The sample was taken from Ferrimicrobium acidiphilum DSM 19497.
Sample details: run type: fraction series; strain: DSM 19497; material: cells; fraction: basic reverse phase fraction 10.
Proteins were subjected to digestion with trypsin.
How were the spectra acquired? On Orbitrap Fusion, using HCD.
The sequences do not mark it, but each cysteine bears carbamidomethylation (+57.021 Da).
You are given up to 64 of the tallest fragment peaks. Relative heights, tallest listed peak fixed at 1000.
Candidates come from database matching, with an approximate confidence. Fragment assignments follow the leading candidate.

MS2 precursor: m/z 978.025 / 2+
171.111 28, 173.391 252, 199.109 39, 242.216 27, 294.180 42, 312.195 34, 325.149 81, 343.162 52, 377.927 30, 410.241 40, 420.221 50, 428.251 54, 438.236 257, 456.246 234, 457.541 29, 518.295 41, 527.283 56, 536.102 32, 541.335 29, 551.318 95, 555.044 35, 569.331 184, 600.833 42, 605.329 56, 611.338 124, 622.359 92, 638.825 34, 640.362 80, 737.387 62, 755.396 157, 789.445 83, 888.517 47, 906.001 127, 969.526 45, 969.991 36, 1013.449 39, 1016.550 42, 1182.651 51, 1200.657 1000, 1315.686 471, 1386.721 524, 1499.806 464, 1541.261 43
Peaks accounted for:
- 1200.66: y14
- 1386.72: y16
- 1315.69: y15
- 1499.81: y17
- 438.24: b5-18
- 456.25: b5
- 569.33: b6
- 755.40: b8
- 906.00: y20^2+
- 611.34: internal PTIIAD
- 551.32: b6-18
- 622.36: b7-18
- 789.45: y9
- 325.15: b4-18
- 640.36: b7
- 737.39: b8-18
- 605.33: y7
- 428.25: a5
- 343.16: b4
- 1182.65: y14-18
- 888.52: y10
- 294.18: internal PTI-18
- 600.83: y14^2+
- 518.30: y6
- 199.11: internal PT
- 312.20: internal PTI
- 541.34: a6
Candidate: GSPTIIADPSGAVALSAAGTAK
Est. probability: 0.90
Matched intensity: 85%
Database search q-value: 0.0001
Organism: Ferrimicrobium acidiphilum
Order not shown by the fragments: G1-S2, P3-T4, P9-A12, A14-L15, A17-K22